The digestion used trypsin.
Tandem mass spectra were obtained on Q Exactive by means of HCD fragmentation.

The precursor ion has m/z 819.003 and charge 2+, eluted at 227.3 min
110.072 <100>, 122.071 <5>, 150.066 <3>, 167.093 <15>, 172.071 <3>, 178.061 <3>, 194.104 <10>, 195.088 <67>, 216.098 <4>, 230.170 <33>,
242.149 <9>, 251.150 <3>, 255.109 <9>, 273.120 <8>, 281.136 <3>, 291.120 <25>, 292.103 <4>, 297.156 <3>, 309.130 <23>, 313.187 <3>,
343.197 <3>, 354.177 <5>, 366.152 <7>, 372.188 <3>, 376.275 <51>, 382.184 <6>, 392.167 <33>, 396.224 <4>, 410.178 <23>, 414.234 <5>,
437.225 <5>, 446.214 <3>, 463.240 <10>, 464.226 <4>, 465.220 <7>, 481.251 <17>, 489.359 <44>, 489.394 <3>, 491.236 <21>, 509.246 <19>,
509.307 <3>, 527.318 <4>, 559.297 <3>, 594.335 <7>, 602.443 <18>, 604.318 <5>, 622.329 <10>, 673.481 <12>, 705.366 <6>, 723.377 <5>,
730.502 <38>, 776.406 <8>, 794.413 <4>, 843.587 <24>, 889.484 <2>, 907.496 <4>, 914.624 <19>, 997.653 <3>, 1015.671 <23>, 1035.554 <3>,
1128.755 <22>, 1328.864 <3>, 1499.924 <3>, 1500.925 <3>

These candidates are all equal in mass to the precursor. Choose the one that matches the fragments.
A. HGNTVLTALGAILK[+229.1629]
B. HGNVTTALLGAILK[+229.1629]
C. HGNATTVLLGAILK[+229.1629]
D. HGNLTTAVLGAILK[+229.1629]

HGNTVLTALGAILK[+229.1629], candidate A. How many b and y ions match? 20 for A, 15 for B, 13 for C and 13 for D.

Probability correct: 0.99
Ions assigned: 110.072: imm H | 195.088: b2 | 376.275: y1 | 489.359: y2 | 730.502: y5 | 230.170: intact tag | 392.167: b4-H2O | 291.120: b3-H2O | 843.587: y6 | 410.178: b4 | 309.130: b3 | 1015.671: y8 | 1128.755: y9 | 491.236: b5-H2O | 914.624: y7 | 509.246: b5 | 602.443: y3 | 481.251: a5 | 167.093: a2 | 673.481: y4 | 622.329: b6 | 255.109: internal-GNT-H2O | 242.149: internal-ALG | 776.406: b8-H2O | 273.120: internal-GNT | 594.335: a6 | 705.366: b7-H2O | 382.184: a4 | 604.318: b6-H2O | 723.377: b7 | 794.413: b8 | 292.103: b3-NH3 | 907.496: b9 | 216.098: internal-NT | 172.071: internal-GN | 313.187: internal-ALGA | 372.188: internal-GNTV | 1500.925: y13 iso1 | 1035.554: b11 | 1328.864: y11 | 1499.924: y13 | 997.653: y8-H2O | 281.136: a3 | 343.197: internal-TALG | 889.484: b9-H2O